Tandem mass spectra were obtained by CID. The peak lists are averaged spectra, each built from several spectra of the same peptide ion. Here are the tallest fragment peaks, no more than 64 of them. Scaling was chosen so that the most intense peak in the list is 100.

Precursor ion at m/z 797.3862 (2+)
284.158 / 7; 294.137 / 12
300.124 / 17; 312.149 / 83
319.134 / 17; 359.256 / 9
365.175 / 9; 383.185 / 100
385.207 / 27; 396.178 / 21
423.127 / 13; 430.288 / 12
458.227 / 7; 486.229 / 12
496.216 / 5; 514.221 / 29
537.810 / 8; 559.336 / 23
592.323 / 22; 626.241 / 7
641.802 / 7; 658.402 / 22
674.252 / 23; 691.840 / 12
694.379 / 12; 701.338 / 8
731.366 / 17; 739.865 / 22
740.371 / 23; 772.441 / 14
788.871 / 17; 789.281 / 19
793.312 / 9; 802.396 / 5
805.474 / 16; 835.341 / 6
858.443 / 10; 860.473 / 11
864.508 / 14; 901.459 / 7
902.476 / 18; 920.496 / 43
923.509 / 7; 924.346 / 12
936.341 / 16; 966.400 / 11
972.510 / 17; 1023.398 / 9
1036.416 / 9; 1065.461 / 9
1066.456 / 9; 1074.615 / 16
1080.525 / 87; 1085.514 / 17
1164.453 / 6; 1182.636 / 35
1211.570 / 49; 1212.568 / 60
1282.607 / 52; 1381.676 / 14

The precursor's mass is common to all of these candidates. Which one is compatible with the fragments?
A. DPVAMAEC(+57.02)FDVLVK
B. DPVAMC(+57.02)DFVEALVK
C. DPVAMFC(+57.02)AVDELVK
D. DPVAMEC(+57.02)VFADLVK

Final answer: B, DPVAMC(+57.02)DFVEALVK. Matches among the b and y ions: 10 for A, 19 for B, 10 for C and 10 for D.

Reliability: near certain
Ion assignments:
* 284.158 = a(3)
* 294.137 = b(3)-H2O
* 312.149 = b(3)
* 359.256 = y(3)
* 365.175 = b(4)-H2O
* 383.185 = b(4)
* 423.127 = internal-C(+57.02)DF
* 430.288 = y(4)
* 486.229 = a(5)
* 496.216 = b(5)-H2O
* 514.221 = b(5)
* 559.336 = y(5)
* 641.802 = y(11)²⁺
* 658.402 = y(6)
* 674.252 = b(6)
* 731.366 = y(13)-NH3²⁺
* 739.865 = y(13)²⁺
* 740.371 = y(13)²⁺+i
* 788.871 = prec-NH3²⁺
* 789.281 = b(7)
* 805.474 = y(7)
* 902.476 = y(8)-H2O
* 920.496 = y(8)
* 936.341 = b(8)
* 1080.525 = y(9)
* 1164.453 = b(10)
* 1211.570 = y(10)
* 1212.568 = y(10)+i
* 1282.607 = y(11)
* 1381.676 = y(12)